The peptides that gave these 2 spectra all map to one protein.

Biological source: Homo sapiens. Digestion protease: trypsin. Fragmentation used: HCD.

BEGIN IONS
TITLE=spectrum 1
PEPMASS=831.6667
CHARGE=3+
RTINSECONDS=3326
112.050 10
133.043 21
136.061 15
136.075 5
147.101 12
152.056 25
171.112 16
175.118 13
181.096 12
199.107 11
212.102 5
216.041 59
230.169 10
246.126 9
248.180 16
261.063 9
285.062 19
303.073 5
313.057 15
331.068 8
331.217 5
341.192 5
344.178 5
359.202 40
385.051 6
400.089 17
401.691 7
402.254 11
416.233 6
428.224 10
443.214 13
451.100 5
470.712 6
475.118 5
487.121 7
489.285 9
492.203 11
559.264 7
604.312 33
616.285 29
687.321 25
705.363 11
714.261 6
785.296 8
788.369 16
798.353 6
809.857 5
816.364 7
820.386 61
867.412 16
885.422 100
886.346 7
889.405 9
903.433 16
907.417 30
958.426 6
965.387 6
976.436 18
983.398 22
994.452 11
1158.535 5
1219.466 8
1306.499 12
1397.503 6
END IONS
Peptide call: [TMT6plex]-TASDTDSSY[Phospho]C[Carbamidomethyl]IPTAGMS[Phospho]PSR (0.98)
Peak assignments: imm. C(cam) 133.043 | imm. Y 136.075 | internal PT-CO 171.112 | y(1)+ 175.118 | internal PT-H2O 181.096 | internal PT 199.107 | imm. Y(ph) 216.041 | tag ion 230.169 | internal SY[Phospho]-CO 303.073 | internal SY[Phospho]-H2O 313.057 | internal SY[Phospho] 331.068 | b(1)+ 331.217 | y(3)-H2O+ 341.192 | y(3)+ 359.202 | b(2)+ 402.254 | y(4)-H3PO4+ 428.224 | y(9)-H3PO4++ 443.214 | b(3)+ 489.285 | y(9)++ 492.203 | y(5)-H3PO4+ 559.264 | b(4)+ 604.312 | y(6)-H3PO4+ 616.285 | y(7)-H3PO4+ 687.321 | b(5)+ 705.363 | y(6)+ 714.261 | y(7)+ 785.296 | y(8)-H3PO4+ 788.369 | b(6)+ 820.386 | y(9)-H3PO4+ 885.422 | y(8)+ 886.346 | b(7)-H2O+ 889.405 | b(7)+ 907.417 | y(9)-H2O+ 965.387 | b(8)-H2O+ 976.436 | y(9)+ 983.398 | b(8)+ 994.452 | y(11)-H3PO4+ 1158.535 | b(9)-H2O+ 1219.466 | b(10)+ 1397.503

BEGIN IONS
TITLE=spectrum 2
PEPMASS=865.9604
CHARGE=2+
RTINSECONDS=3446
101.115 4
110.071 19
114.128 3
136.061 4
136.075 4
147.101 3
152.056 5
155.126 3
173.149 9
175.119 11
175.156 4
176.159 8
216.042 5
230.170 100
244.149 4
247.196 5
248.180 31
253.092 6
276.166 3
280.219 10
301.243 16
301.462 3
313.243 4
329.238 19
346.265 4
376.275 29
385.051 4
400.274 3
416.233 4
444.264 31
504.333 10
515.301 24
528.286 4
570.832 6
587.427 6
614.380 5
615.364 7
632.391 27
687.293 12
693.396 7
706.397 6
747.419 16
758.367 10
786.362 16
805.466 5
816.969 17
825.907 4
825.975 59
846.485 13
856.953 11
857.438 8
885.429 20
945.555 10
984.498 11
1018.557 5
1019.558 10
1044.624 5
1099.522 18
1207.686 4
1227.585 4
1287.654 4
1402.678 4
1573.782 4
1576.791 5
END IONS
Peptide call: [TMT6plex]-VDY[Phospho]VVVDQQK[TMT6plex] (0.99)
Peak assignments: imm. Y 136.075 | imm. Y(ph) 216.042 | tag ion 230.170 | a(1)+ 301.243 | b(1)+ 329.238 | y(1)+ 376.275 | b(2)+ 444.264 | y(2)+ 504.333 | y(3)-H2O+ 614.380 | y(3)-NH3+ 615.364 | y(3)+ 632.391 | b(3)+ 687.293 | y(4)+ 747.419 | a(4)+ 758.367 | b(4)+ 786.362 | precursor-H3PO4++ 816.969 | y(5)+ 846.485 | precursor-H2O++ 856.953 | precursor-NH3++ 857.438 | b(5)+ 885.429 | y(6)+ 945.555 | b(6)+ 984.498 | y(7)+ 1044.624 | b(7)+ 1099.522 | b(8)+ 1227.585 | y(8)+ 1287.654 | y(9)+ 1402.678

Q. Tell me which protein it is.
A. GRB2-associated-binding protein 1 (GAB1, Q13480).

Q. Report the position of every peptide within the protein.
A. TASDTDSSYCIPTAGMSPSR (365-384), VDYVVVDQQK (657-666).

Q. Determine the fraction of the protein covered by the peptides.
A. The coverage comes to 30 of 694 residues, or 4%.